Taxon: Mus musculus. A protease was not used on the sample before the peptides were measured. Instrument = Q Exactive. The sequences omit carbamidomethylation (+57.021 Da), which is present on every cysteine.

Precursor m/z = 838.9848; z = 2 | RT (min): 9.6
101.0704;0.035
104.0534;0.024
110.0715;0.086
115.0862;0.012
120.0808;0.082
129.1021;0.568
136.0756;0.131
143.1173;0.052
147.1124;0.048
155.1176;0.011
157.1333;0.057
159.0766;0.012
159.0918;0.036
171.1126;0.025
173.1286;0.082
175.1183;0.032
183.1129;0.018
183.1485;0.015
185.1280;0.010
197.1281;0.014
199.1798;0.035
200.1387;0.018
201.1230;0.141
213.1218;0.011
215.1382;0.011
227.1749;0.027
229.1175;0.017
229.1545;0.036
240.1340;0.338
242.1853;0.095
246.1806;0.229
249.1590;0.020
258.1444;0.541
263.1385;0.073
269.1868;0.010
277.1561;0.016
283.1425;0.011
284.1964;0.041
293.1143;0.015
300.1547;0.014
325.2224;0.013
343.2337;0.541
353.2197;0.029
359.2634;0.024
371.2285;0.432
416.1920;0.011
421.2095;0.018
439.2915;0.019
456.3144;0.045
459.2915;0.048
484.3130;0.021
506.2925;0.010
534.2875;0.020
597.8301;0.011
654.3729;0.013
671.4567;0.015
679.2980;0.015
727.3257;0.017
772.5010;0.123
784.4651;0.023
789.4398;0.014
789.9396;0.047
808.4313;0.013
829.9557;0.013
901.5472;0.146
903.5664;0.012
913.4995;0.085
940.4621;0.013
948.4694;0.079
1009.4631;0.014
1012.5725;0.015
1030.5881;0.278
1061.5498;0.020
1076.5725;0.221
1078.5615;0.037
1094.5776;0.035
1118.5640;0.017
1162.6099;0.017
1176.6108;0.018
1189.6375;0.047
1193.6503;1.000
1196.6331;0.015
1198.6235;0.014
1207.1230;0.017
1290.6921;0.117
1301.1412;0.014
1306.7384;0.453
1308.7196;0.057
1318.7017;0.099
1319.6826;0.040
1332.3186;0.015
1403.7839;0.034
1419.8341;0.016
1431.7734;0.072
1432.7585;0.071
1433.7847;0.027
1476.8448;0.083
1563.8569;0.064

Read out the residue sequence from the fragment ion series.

In neutral form, the 2+ precursor at m/z 838.9848 has a mass of 1675.955 Da.

y series read C-terminus first; origin at water plus a proton (19.018):
y2 246.1806: +227.1628 = possibly K + V
y3 359.2634: +113.0828 = L/I
y(n) 671.4567: +312.1933 = a mass that would fit R + R
y(n) 772.5010: +101.0443 = T
y(n) 901.5472: +129.0462 = E
y(n) 1030.5881: +129.0409 = E
y(n) 1193.6503: +163.0622 = Y
y(n) 1306.7384: +113.0881 = L/I
y(n) 1419.8341: +113.0957 = L/I
y(n) 1476.8448: +57.0107 = G
y(n) 1563.8569: +87.0121 = S
Remaining mass between the last y ion and MH+: 113.11 = L/I

For the b series, read from the N-terminus and start from a proton (1.007):
b2 201.1230: +200.1157 = possibly L/I + S, or T + V
b3 258.1444: +57.0214 = G
b4 371.2285: +113.0841 = L/I
b5 484.3130: +113.0845 = L/I
b(n) 1162.6099: +678.2969 = an unread stretch
b(n) 1318.7017: +156.0918 = possibly R, or G + V
b(n) 1431.7734: +113.0717 = L/I
Difference between MH+ less water and the last b ion: 227.18 = possibly K + V

Given the precursor mass, the b ion at 1162.6099 and the y ion at 671.4567 break bonds that are 156.10 apart: R

From these steps alone: LSGLLYEETR(156.0918 Da)L(227.1628 Da). Leu and Ile weigh the same, so both are written L.

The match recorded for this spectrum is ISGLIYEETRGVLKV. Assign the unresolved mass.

The gap of 156.0918 is GV, calculated 156.090.
The gap of 227.1628 is KV, calculated 227.163.
Whole peptide: calculated 1675.951 Da, measured 1675.955.

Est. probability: 0.99
Peak assignments: 246.1806 y2, 359.2634 y3, 671.4567 y6, 772.5010 y7, 901.5472 y8, 1030.5881 y9, 1193.6503 y10, 1306.7384 y11, 1419.8341 y12, 1476.8448 y13, 1563.8569 y14, 201.1230 b2, 258.1444 b3, 371.2285 b4, 484.3130 b5, 1162.6099 b10, 1318.7017 b12, 1431.7734 b13, 229.1545 y2-NH3, 1012.5725 y9-H2O, 1176.6108 y10-NH3, 183.1129 b2-H2O, 240.1340 b3-H2O, 353.2197 b4-H2O, 173.1286 a2, 343.2337 a4, 456.3144 a5, 1403.7839 a13, 143.1173 int(GL-CO), 171.1126 int(GL), 199.1798 int(LI-CO), 227.1749 int(LI), 242.1853 int(LK), 249.1590 int(IY-CO), 277.1561 int(IY), 284.1964 int(GLI), 293.1143 int(YE), 136.0756 imm. Y